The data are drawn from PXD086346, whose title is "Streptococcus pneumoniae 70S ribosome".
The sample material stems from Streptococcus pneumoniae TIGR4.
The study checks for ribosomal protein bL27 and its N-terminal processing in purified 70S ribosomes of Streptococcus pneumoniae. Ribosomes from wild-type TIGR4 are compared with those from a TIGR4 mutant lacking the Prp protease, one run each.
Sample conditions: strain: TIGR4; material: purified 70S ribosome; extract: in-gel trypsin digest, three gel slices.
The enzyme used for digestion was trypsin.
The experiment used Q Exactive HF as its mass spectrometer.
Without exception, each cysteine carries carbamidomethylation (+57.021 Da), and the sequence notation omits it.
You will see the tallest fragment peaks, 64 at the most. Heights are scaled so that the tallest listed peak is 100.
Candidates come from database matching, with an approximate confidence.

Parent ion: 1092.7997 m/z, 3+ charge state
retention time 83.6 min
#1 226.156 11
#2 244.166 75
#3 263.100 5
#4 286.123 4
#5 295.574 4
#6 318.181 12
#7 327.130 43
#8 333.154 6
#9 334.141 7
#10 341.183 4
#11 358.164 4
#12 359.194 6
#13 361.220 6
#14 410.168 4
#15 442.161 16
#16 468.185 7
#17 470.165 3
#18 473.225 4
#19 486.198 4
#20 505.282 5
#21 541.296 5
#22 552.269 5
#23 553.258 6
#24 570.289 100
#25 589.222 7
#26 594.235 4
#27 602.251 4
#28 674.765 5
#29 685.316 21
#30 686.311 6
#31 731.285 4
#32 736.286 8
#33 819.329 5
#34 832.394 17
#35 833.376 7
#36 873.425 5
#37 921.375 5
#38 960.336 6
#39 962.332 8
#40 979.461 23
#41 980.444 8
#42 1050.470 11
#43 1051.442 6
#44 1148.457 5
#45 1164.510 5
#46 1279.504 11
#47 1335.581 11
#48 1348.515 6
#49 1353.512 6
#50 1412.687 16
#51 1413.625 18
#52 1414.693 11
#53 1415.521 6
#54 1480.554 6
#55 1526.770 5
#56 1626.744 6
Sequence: FGIAGSGM[Oxidation]HCNMSLFDAEGNNAFFDPNDPK
P(correct): 85%
Modifications: oxidation on M8
Calculated mass: 3275.3747 Da
Precursor error: +0.8 ppm
Intensity explained: 64%
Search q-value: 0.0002
Protein match: Glutamine synthetase (glnA, A0A0H2UNQ5)
Neutral mass: 3275.377 Da
Explained peaks:
226.156  y2-18
244.166  y2
318.181  b3
327.130  internal DPN
333.154  internal NAF
334.141  internal FDA
341.183  y3-18
359.194  y3
410.168  internal FFD
552.269  y5-18
553.258  y5-17
570.289  y5
674.765  b13-18^2
685.316  y6
832.394  y7
979.461  y8
1050.470  y9
1148.457  b11
1164.510  y10
1279.504  b12
1335.581  y12
1348.515  b13-18